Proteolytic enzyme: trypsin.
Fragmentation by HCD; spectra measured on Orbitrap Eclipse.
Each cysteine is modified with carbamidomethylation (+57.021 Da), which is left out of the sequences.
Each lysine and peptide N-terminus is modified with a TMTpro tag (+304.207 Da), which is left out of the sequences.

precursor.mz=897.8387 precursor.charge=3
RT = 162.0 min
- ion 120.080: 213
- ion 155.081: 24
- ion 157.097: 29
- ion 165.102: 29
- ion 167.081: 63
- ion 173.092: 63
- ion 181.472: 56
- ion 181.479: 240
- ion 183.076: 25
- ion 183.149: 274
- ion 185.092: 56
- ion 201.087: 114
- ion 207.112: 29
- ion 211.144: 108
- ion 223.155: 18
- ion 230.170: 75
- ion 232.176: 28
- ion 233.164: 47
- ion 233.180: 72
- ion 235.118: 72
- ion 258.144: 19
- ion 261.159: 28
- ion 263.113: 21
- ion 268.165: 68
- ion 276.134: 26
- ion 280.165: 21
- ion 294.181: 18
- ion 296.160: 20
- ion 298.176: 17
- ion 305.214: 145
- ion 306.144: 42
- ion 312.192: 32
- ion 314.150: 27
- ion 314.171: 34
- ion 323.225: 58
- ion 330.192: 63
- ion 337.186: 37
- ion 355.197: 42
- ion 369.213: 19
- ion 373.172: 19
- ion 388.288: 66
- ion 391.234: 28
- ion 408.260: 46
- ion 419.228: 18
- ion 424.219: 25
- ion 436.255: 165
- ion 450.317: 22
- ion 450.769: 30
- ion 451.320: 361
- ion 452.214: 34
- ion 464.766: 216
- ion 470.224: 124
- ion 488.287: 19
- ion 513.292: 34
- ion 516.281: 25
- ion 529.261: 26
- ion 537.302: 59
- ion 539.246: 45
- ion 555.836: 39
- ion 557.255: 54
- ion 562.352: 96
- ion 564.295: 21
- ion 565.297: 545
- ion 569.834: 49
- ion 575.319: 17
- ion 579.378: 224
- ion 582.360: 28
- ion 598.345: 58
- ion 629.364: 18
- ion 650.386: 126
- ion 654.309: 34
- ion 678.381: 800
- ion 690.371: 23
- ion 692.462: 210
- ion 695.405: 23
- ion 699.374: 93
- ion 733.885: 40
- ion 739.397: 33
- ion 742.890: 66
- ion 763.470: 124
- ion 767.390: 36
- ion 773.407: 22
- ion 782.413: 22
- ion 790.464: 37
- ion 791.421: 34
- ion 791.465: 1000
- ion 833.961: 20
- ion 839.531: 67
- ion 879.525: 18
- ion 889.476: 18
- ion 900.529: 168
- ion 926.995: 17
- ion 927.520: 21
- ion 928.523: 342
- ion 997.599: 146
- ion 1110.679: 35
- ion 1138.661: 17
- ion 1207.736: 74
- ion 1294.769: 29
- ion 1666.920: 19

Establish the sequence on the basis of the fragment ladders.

Given a precursor m/z of 897.8387 and a charge of 3+, the neutral mass equals 2690.494 Da.

The y-ion series, read from the C-terminus, with a start of 19.018 (water plus a proton):
y1 451.320: +432.302 = K(+304.21)
y2 579.378: +128.058 = Q
y3 692.462: +113.084 = L/I
y4 839.531: +147.069 = F
y6 997.599: +158.068 = a gap, perhaps A + S, or G + T
y7 1110.679: +113.080 = L/I
y8 1207.736: +97.057 = P
y9 1294.769: +87.033 = S
y 1666.920: +372.151 = a mass that would fit W + W
Gap between the last y ion and the whole peptide (MH+): 1024.58 = a gap of unknown composition

b-ion series, N-terminus onward, starting at 1.007 (a proton):
b1 436.255: +435.248 = M with the terminal +304.21
b2 565.297: +129.042 = E
b3 678.381: +113.084 = L/I
b4 791.465: +113.084 = L/I
b5 928.523: +137.058 = H
b7 1138.661: +210.138 = a gap, perhaps L/I + P

Between the cleavages of b 928.523 and y 1666.920, by the precursor mass: 97.07 = P
Between the cleavages of b 1138.661 and y 1666.920, by the precursor mass: 113.07 = L/I
Between the cleavages of b 1138.661 and y 1294.769, by the precursor mass: 259.08 = a gap of unknown composition

Combined: MELLHPL<gap 259.08>SPL<gap 158.068>FLQK. These steps give only the mass of each gap. Mass does not tell L from I, so L stands for either.

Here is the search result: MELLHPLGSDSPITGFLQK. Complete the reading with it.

259.08 Da is GSD, whose residues add up to 259.080.
158.068 Da is TG, whose residues add up to 158.069.
Peptide mass: 2690.496 Da (calculated).

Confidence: very strong, 99%
Peak labels:
* 120.080 = F immonium
* 157.097 = internal SP-CO
* 167.081 = internal SP-H2O
* 183.149 = internal PL-CO
* 185.092 = internal SP
* 211.144 = internal PL
* 233.164 = internal FL-CO
* 235.118 = internal HP
* 258.144 = internal LGS
* 261.159 = internal FL
* 268.165 = internal PLG
* 280.165 = internal SPI-H2O
* 294.181 = internal PIT-H2O
* 298.176 = internal SPI
* 305.214 = whole tag
* 306.144 = internal TGF
* 312.192 = internal PIT
* 355.197 = internal PLGS
* 369.213 = internal PITG
* 373.172 = internal LGSD
* 408.260 = a1
* 419.228 = internal ITGF
* 436.255 = b1
* 451.320 = y1
* 464.766 = b5++
* 470.224 = internal PLGSD
* 513.292 = b6++
* 516.281 = internal PITGF
* 537.302 = a2
* 557.255 = internal PLGSDS
* 562.352 = y2-NH3
* 565.297 = b2
* 569.834 = b7++
* 579.378 = y2
* 598.345 = b8++
* 629.364 = internal PITGFL
* 650.386 = a3
* 678.381 = b3
* 690.371 = b10-H2O++
* 692.462 = y3
* 699.374 = b10++
* 733.885 = b11-H2O++
* 742.890 = b11++
* 763.470 = a4
* 782.413 = b12-H2O++
* 791.421 = b12++
* 791.465 = b4
* 839.531 = y4
* 879.525 = y5-NH3
* 889.476 = b14-H2O++
* 900.529 = a5
* 926.995 = b15++
* 928.523 = b5
* 997.599 = y6
* 1110.679 = y7
* 1138.661 = b7
* 1207.736 = y8
* 1294.769 = y9
* 1666.920 = y13